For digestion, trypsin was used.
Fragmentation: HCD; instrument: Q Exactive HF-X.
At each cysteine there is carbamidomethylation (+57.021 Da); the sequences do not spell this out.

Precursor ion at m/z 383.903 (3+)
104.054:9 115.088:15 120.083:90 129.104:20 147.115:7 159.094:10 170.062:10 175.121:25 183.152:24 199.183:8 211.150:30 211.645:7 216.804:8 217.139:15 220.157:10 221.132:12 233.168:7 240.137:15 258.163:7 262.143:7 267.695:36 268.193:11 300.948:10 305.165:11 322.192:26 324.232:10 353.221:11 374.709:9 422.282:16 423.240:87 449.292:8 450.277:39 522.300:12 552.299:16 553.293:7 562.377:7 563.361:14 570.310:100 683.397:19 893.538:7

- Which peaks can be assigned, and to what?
  y1 = 175.12, y2 = 322.19, y3 = 423.24, y4 = 570.31, y5 = 683.40, y7 = 893.54, y2-NH3 = 305.17, y4-H2O = 552.30, b2-NH3 = 240.14, b4-H2O = 449.29, b4-NH3 = 450.28, b5-H2O = 562.38, b5-NH3 = 563.36, internal PIL = 324.23, imm(F) = 120.08

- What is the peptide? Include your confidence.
  QKPILFTFR
Match probability: 99%

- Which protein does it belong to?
  3-dehydroquinate dehydratase (aroD, A0AAW9JTN6, Carnobacterium maltaromaticum), residues 74 to 82.

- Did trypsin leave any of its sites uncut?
  No site was missed.